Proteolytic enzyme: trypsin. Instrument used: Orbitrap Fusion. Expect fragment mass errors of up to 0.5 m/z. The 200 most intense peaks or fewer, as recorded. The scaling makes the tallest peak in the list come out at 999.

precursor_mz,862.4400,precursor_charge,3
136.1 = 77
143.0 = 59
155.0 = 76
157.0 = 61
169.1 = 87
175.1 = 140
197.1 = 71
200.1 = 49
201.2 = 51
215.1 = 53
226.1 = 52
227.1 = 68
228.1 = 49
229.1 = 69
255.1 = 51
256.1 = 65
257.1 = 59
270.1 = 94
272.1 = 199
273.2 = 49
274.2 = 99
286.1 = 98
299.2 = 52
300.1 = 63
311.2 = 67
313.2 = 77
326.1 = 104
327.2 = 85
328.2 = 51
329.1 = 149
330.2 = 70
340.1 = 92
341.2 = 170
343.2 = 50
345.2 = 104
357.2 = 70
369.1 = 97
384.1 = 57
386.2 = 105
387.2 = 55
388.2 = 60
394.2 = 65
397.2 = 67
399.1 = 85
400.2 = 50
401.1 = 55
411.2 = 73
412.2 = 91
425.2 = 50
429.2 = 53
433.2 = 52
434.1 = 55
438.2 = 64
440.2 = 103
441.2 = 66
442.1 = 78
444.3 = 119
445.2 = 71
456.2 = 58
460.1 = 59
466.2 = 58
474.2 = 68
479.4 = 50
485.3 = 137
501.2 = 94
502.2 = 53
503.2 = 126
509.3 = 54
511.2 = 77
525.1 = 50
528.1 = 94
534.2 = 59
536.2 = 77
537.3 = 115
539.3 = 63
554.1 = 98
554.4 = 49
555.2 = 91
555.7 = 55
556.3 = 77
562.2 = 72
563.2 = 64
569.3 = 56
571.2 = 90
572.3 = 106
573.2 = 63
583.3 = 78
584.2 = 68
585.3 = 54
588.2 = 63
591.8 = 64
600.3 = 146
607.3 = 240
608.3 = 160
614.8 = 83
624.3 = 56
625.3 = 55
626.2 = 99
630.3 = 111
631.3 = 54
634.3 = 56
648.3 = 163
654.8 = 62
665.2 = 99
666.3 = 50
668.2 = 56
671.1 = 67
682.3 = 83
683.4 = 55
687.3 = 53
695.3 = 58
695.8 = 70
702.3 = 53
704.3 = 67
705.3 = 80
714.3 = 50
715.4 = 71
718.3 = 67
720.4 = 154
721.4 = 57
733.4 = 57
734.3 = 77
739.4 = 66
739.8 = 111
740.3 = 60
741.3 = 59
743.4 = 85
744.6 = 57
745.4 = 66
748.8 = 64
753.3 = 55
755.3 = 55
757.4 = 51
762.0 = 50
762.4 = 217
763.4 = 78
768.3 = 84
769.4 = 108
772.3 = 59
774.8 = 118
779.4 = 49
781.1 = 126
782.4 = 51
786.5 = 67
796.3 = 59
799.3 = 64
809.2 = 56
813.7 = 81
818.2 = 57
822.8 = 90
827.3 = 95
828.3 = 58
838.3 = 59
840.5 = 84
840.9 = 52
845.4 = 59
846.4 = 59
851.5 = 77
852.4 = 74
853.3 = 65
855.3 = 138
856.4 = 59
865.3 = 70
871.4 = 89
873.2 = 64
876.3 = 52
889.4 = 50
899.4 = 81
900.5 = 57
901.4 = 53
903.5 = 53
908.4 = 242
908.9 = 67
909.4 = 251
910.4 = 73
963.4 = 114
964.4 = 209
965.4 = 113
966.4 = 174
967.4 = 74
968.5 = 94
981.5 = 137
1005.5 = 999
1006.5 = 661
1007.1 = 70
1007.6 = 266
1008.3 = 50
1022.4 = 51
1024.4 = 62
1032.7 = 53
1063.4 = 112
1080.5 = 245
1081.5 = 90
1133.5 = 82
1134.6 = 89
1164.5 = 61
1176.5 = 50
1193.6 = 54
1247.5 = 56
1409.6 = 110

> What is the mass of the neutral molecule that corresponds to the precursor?
2584.298 Da; that is (m/z − 1.00728) times 3.

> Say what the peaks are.
175.1 -> y1, 274.2 -> y2, 345.2 -> y3, 444.3 -> y4, 607.3 -> y5, 720.4 -> y6, 851.5 -> y7, 908.4 -> y8, 1005.5 -> y9, 503.2 -> y9^2, 1133.5 -> y10, 1247.5 -> y11, 909.4 -> y16^2, 157.0 -> b2, 369.1 -> b4, 440.2 -> b5, 600.3 -> b6, 768.3 -> b8, 899.4 -> b9, 341.2 -> a4, 412.2 -> a5, 572.3 -> a6, 871.4 -> a9, 968.5 -> a10, 136.1 -> immonium Y, 721.4 -> y6 iso1, 900.5 -> b9 iso1, 1006.5 -> y9 iso1

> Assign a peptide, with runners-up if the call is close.
1. VGVLAC(cam)PAMPVENNQPGMLYVAVR - 0.99

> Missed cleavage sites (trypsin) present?
There are none.

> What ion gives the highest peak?
m/z: 1005.5 | Ion: y9 | Description: the last 9 residues (PGMLYVAVR), charge 1+